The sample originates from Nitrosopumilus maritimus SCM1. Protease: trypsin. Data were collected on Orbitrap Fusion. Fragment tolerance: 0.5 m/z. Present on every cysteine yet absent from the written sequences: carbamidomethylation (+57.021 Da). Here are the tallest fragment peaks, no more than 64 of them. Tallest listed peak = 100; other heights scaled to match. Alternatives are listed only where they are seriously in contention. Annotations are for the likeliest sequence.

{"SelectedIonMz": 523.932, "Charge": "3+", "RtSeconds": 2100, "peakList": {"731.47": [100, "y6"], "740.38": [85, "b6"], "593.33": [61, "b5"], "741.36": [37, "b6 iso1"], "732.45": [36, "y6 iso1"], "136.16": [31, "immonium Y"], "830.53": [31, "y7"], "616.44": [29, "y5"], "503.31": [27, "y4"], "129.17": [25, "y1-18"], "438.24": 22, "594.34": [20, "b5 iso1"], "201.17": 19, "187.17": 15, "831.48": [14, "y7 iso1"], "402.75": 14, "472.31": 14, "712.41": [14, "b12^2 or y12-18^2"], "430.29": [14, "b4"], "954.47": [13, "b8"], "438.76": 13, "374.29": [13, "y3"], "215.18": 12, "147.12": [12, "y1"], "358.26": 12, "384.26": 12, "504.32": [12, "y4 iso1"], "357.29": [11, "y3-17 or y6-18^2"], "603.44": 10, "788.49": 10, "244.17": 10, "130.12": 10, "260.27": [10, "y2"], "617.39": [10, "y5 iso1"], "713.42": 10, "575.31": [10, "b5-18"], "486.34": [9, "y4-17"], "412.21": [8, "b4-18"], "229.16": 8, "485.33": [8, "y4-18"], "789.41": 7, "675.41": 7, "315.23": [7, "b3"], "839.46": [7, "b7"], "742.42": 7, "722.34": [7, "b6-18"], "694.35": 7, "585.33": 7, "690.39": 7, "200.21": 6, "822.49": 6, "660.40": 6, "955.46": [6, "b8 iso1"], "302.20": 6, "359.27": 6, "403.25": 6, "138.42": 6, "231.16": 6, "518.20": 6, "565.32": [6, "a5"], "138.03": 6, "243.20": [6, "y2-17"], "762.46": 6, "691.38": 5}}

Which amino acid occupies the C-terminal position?
The residue is lysine (K).

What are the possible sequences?
KGEDYFVDLENIK
Est. probability: 99%

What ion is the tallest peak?
mz=731.47; ion=y6; description=the last 6 residues (DLENIK), charge 1+

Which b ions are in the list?
b3, b4, b5, b6, b7 and b8.

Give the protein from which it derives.
Thermosome (Nmar_1577, A9A5Z5), residues 192 to 204.